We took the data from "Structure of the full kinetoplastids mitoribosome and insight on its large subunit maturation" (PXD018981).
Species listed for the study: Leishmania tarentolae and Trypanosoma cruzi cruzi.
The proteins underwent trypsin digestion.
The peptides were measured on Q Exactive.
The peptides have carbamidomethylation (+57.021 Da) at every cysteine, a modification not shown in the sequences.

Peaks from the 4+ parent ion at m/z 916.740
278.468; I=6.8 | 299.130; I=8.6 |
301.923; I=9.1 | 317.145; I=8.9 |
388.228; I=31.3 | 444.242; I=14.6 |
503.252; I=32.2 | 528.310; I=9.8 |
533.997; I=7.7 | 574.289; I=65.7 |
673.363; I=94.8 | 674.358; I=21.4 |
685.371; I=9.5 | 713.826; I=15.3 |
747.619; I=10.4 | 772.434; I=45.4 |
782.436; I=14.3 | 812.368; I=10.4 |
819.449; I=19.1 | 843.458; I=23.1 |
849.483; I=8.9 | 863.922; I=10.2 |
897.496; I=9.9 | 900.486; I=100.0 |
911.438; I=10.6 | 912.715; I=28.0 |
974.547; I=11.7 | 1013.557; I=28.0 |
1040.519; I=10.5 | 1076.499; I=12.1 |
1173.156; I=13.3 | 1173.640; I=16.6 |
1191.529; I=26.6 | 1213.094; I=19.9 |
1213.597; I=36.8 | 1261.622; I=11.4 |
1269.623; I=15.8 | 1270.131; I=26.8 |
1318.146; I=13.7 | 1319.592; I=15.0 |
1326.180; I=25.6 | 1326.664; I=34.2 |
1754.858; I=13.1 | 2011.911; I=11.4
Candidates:
  TTNFYENSLKQLSDIQQKQTGLLIGAVVADAAAR 90%
Modified residues: none
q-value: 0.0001
Residues the ladder does not order: T1-N3, F4-I15, Q16-G21, A31-R34
Assigned peaks: b3-H2O 299.130 | b3 317.145 | y4 388.228 | y5 503.252 | y6 574.289 | y7 673.363 | y8 772.434 | b14-H2O++ 812.368 | y9 843.458 | y10 900.486 | y11 1013.557 | b21++ 1213.094 | b21++ isotope 1213.597 | b22++ 1269.623 | b22++ isotope 1270.131 | b23++ 1326.180 | b15 1754.858